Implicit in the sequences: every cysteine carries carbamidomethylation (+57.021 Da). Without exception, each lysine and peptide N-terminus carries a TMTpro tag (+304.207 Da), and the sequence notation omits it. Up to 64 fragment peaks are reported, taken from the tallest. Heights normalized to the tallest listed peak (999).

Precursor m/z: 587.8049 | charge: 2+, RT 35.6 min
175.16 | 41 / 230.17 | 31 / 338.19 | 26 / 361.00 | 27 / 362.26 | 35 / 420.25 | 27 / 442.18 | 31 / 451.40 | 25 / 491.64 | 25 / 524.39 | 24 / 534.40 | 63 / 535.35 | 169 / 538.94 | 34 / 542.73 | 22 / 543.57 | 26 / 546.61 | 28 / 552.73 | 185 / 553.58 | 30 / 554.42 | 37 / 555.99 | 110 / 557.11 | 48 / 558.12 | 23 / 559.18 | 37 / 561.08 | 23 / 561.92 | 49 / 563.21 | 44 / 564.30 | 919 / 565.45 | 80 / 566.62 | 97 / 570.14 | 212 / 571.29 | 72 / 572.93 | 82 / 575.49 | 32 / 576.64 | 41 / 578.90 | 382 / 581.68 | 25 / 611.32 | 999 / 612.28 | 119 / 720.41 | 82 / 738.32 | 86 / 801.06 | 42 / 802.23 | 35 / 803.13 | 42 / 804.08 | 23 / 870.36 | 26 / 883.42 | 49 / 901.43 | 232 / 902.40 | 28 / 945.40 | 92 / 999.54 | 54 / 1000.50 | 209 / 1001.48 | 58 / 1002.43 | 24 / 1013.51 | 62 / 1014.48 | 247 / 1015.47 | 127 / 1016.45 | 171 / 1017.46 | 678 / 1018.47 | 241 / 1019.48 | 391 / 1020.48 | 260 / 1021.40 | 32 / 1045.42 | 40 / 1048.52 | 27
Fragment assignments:
m/z 175.16: y1+ +R
m/z 524.39: y4+ +SYV
m/z 611.32: y5+ +S
m/z 362.26: b1+ +G
m/z 564.30: b3+ +SD
m/z 738.32: b5+ +SS
m/z 901.43: b6+ +Y
m/z 1000.50: b7+ +V
m/z 420.25: y3-NH3+
m/z 720.41: b5-H2O+
m/z 883.42: b6-H2O+
m/z 578.90: parent-H2O++
m/z 565.45: b3+ isotope
m/z 612.28: y5+ isotope
m/z 902.40: b6+ isotope
m/z 1001.48: b7+ isotope
Rank 1: GSDSSYVR
Certainty: 99%
Competing matches: none close
Chemical formula: C43[13C]7H80N12[15N]2O18 | Theoretical neutral mass: 1173.5951 Da | Mass error: +0.2 ppm | Explained intensity: 44% | Bond coverage: 6 of 7 | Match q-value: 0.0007 | Taxon: Homo sapiens | Residues whose order the peaks leave open: S2-D3

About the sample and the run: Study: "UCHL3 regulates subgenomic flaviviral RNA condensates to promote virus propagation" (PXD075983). The sample was prepared from Homo sapiens. Sample details: strain: HEK293; material: streptavidin pulldown of cell lysate; extract: biotinylated proteins (BASU proximity labelling, streptavidin enrichment); mixed conditions: ZIKV sfRNA-BoxB or control RNA motif, Zika virus or mock infection. Peptides were produced with trypsin as the protease. MS2 spectra: CID, acquired on Q Exactive HF. Low-resolution MS/MS; allow 0.5 m/z on fragment masses.